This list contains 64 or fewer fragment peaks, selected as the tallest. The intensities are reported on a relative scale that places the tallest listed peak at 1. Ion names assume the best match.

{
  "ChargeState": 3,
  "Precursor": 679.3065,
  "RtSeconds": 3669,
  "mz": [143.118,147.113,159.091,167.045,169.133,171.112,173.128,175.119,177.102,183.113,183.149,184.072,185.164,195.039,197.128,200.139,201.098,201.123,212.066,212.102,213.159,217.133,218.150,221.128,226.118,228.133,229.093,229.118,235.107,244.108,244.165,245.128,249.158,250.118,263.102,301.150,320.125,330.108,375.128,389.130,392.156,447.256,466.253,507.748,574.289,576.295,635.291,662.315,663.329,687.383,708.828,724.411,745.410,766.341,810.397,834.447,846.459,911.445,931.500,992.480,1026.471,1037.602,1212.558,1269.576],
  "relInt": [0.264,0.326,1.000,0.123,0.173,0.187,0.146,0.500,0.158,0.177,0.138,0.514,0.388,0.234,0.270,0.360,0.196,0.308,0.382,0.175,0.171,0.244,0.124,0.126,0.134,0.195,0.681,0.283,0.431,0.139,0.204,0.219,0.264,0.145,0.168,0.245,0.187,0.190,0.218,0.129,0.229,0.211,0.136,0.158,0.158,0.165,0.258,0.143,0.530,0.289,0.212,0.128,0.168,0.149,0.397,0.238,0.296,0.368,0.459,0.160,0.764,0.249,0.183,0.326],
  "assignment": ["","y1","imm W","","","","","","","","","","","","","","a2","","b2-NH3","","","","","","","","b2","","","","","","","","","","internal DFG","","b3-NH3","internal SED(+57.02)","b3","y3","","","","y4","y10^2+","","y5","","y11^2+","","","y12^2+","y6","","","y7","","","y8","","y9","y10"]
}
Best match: NNYLDFGWDTFSED(+57.02)KK, toss-up, 55%; or NNYLDFGWDTFSEDK(+57.02)K, long shot, 15%
Too few site-determining ions to place the modification firmly.
Neutral mass: 2034.898 Da

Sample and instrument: The sample was prepared from Phaeodactylum tricornutum. Recorded for this sample: material: cells. Cleavage enzyme: trypsin. MS instrument: Q Exactive Plus.